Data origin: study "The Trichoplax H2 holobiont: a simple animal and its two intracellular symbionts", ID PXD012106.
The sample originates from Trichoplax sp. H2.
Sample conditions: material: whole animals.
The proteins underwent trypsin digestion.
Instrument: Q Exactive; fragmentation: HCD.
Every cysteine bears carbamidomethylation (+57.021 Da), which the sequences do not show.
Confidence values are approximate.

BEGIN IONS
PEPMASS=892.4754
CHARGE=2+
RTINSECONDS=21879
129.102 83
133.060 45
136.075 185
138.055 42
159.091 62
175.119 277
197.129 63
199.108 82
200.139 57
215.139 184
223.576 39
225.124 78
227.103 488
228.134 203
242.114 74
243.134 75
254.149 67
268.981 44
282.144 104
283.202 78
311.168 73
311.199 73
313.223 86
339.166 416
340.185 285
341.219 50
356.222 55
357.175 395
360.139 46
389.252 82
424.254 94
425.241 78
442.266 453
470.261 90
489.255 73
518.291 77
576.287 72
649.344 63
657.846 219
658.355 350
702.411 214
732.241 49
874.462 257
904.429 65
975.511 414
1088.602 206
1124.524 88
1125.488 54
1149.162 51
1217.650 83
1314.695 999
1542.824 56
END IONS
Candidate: ELGGLPEITGDAIELTR
Confidence: 0.99
Runners-up: nothing close
Modified residues: none | Theoretical neutral mass: 1782.9363 Da | Error: -0.1 ppm | Matched intensity: 72% | Bonds covered: 11 of 16 | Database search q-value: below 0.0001 | Neutral mass: 1782.936 Da
Assignments:
1314.695,y(12)
227.103,int. PE
442.266,a(5)
339.166,b(4)-H2O
975.511,y(9)
357.175,b(4)
340.185,int. LPE
175.119,y(1)
874.462,y(8)
657.846,y(12)²⁺
702.411,y(6)
1088.602,y(10)
228.134,int. LGG
215.139,a(2)
282.144,b(3)-H2O
470.261,b(5)
1217.650,y(11)
199.108,int. PE-CO
389.252,y(3)
225.124,b(2)-H2O
518.291,y(4)
243.134,b(2)
649.344,y(12)-NH3²⁺
341.219,int. LGGL